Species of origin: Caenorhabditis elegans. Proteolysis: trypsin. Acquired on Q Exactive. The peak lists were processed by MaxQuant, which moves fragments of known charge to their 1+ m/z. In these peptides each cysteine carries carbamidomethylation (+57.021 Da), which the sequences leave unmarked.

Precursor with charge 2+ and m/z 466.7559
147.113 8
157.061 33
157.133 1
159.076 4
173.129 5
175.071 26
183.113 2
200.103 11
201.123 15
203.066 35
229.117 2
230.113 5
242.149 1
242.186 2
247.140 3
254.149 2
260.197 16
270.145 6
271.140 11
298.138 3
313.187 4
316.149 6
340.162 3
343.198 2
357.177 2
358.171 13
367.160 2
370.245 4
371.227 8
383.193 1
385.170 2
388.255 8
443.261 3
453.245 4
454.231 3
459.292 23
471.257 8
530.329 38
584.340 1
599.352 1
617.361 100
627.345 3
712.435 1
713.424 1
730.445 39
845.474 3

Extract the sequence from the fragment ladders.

Precursor (2+) at m/z 466.7559: neutral mass 931.497 Da.

y series read C-terminus first; origin at water plus a proton (19.018):
y1 147.113: +128.095 = K
y2 260.197: +113.084 = L/I
y3 388.255: +128.058 = Q
y4 459.292: +71.037 = A
y5 530.329: +71.037 = A
y6 617.361: +87.032 = S
y7 730.445: +113.084 = L/I
y8 845.474: +115.029 = D
Delta (MH+ - last y): 87.03 = S

b ladder (N-terminus first), start = proton (1.007):
b2 203.066: +202.059 = possibly A + M, or D + S (order not shown)
b3 316.149: +113.083 = L/I

The spectrum is assigned to SDLSAAQLK, calculated mass 931.497 Da. The masses do not tell L from I, so that choice is not read from the ladders.

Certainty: confident
Ion assignments:
147.113: y1
159.076: internal-SA
173.129: internal-LS-CO
175.071: a2
183.113: internal-LS-H2O
200.103: internal-AQ
201.123: internal-LS
203.066: b2
229.117: internal-DL
230.113: internal-SAA
242.149: internal-QL
242.186: y2-H2O
260.197: y2
271.140: internal-AAQ
298.138: b3-H2O
313.187: internal-AQL
316.149: b3
343.198: internal-LSAA
358.171: internal-SAAQ
370.245: y3-H2O
371.227: y3-NH3
385.170: b4-H2O
388.255: y3
459.292: y4
530.329: y5
599.352: y6-H2O
617.361: y6
712.435: y7-H2O
713.424: y7-NH3
730.445: y7
845.474: y8